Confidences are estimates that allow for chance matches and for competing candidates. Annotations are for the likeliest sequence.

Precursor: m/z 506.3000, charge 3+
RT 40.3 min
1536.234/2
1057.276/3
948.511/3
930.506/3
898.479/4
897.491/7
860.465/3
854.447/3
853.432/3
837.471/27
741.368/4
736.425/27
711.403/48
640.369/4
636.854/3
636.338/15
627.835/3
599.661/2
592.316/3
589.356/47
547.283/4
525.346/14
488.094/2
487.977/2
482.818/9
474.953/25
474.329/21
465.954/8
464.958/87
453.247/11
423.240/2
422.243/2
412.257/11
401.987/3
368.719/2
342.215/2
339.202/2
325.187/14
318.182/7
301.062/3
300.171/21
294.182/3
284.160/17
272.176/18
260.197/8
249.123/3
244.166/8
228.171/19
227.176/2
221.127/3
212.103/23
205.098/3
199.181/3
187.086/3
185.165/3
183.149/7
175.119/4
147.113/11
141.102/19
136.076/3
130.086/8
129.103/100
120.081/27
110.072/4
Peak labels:
mz,ion
147.113,y1
260.197,y2
474.329,y4
589.356,y5
736.425,y6
368.719,y6++
837.471,y7
228.171,b2
129.103,y1-H2O
130.086,y1-NH3
948.511,y8-NH3
422.243,b4-NH3
325.187,int(PNL)
453.247,int(PNLQ)
120.081,immonium F
Best candidate: VKPNLQTFN(+0.98)TILK
Posterior probability: 90%
Chemical formula: C70H117N17O20
Calculated monoisotopic mass: 1515.8661 Da
Precursor error: +8.0 ppm
Bonds covered: 7 of 12
Taxon: Homo sapiens

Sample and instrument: Derived from Homo sapiens. Peptides were produced with trypsin as the protease. Fragmentation technique: HCD.